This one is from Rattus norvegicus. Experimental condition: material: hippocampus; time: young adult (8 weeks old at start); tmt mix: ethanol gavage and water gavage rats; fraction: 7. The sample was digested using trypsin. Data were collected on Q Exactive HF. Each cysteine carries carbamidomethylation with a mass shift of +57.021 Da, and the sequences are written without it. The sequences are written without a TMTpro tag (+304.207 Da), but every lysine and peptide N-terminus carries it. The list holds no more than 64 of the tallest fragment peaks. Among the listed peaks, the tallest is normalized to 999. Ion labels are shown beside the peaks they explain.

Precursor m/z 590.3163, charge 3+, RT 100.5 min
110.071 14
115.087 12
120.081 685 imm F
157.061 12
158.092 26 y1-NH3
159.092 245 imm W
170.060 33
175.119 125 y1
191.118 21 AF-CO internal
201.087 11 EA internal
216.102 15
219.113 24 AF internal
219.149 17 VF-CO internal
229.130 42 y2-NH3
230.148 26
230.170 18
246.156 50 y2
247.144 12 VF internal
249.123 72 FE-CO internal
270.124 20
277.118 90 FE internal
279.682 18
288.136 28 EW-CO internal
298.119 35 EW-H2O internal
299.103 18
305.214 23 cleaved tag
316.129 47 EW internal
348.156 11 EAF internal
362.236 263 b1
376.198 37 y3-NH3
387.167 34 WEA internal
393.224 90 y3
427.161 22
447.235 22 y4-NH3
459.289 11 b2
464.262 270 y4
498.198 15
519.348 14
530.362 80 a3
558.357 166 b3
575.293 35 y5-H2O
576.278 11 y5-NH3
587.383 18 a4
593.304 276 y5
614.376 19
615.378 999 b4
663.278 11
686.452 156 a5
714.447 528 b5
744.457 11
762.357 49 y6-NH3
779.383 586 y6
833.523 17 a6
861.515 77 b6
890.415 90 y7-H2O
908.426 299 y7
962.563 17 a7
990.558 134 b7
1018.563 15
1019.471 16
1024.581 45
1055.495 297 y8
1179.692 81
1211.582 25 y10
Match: GPVGVFEWEAFAR, probability 0.99
Mods: only the fixed ones
Theoretical neutral mass: 1767.9269 Da
Error: +0.1 ppm
Share of listed intensity explained: 93%
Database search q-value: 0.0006
Neutral mass: 1767.927 Da
Order taken from the database: none